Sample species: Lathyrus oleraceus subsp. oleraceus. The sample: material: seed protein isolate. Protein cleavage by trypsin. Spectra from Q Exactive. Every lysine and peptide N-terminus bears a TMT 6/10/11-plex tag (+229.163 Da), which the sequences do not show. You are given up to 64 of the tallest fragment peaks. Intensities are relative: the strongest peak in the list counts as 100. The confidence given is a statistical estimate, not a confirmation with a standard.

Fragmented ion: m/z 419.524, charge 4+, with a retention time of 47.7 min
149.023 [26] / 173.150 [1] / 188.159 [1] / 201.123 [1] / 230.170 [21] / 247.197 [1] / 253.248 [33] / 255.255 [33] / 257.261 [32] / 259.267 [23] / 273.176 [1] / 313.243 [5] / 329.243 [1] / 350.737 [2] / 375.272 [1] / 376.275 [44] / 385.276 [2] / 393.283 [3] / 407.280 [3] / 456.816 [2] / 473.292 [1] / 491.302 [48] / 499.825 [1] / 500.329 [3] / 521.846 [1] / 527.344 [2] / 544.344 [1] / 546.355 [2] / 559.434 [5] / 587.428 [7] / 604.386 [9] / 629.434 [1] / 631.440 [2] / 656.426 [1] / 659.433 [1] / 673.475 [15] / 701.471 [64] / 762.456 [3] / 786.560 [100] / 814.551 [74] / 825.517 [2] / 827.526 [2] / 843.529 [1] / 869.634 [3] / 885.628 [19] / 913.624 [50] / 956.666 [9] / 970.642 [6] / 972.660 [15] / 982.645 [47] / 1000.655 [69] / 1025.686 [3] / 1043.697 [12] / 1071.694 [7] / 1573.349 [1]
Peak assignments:
786.560 a3
814.551 b3
1000.655 b5
701.471 b2
913.624 b4
491.302 y2
982.645 b5-18
376.275 y1
230.170 intact tag
885.628 a4
972.660 a5
673.475 a2
1043.697 a6
604.386 y3
587.428 b1
1071.694 b6
559.434 a1
762.456 y5
527.344 b6-18^2+
473.292 y2-18
Putative peptide: KNIVSALDK - very strong
Modified residues: only the fixed ones; Share of listed intensity explained: 74%; Protein: p54 protein (p54, O49927); Measured neutral mass: 1674.067 Da; Stretches of unproven order: none